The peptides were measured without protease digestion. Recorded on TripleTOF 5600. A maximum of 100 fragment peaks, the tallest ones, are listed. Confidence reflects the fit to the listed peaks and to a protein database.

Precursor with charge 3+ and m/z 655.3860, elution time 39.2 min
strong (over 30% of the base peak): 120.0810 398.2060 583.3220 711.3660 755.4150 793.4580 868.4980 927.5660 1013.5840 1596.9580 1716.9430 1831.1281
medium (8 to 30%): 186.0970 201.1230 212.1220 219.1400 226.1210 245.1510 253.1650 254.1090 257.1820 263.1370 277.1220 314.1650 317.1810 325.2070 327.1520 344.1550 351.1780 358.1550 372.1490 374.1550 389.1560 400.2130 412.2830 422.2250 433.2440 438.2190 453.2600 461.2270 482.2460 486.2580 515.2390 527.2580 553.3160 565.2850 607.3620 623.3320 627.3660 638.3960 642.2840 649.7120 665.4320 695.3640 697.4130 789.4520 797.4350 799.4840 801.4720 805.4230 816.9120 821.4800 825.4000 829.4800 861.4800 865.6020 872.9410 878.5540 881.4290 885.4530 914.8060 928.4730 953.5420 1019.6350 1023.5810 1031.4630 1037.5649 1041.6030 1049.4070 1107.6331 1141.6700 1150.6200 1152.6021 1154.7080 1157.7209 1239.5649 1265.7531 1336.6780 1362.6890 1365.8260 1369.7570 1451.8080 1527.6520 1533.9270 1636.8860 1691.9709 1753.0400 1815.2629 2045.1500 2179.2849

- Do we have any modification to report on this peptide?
  No reportable modification.

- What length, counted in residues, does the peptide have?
  Residues: 17.

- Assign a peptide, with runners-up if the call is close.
  NPRALLQLLRAFPLARD (95%)

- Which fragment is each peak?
  - immonium F, 120.0810
- y3-NH3, 344.1550
- b3-NH3, 351.1780
- b4-NH3, 422.2250
- y5-H2O, 553.3160
- p-NH3+++, 649.7120
- b6, 665.4320
- b12++, 697.4130
- y7, 789.4520
- b7, 793.4580
- b15-NH3++, 829.4800
- y15-NH3++, 868.4980
- y8-NH3, 928.4730
- b9, 1019.6350
- y9-NH3, 1041.6030
- y10-NH3, 1154.7080
- b10-H2O, 1157.7209
- y14, 1596.9580
- y15, 1753.0400
- b16, 1831.1281